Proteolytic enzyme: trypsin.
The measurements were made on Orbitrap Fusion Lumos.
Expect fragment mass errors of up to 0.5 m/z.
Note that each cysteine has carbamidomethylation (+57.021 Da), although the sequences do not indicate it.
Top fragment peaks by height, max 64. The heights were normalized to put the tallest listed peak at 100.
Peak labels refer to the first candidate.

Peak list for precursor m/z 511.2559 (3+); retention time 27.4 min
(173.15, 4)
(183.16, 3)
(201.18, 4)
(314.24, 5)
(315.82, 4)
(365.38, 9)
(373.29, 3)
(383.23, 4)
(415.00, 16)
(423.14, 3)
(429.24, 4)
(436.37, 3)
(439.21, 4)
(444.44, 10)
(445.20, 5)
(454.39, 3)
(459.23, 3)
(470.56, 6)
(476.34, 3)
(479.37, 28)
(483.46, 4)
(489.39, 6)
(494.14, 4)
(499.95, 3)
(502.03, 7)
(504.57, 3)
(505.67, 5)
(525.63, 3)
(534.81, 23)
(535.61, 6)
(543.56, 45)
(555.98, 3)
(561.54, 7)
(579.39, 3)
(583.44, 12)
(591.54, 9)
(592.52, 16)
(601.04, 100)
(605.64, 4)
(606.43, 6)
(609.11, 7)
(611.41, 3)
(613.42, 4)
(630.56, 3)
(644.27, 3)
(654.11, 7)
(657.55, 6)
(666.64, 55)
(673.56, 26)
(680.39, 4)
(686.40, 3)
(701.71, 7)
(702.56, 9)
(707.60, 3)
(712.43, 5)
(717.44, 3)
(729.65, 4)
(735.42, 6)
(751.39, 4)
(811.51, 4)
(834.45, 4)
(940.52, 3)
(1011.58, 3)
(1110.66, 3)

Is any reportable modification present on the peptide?
No, there is none to report.

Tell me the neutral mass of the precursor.
Computed: 1530.746 Da. Method: (m/z − 1.00728) × 3.

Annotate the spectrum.
- y3, 444.44
- y6^2, 365.38
- y7^2, 415.00
- y8^2, 479.37
- y9^2, 543.56
- y10^2, 601.04
- y11^2, 666.64
- b2, 201.18
- b2-H2O, 183.16
- b4-H2O, 429.24
- a2, 173.15

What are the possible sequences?
EAMDQEVVADRIR (99%)

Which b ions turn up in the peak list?
b2.

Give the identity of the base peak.
The identity of the m/z 601.04 peak is y10^2: the last 10 residues (DQEVVADRIR), charge 2+.

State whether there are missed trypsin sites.
After R11; 1 in total.

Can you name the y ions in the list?
y3, y6, y7, y8, y9, y10 and y11.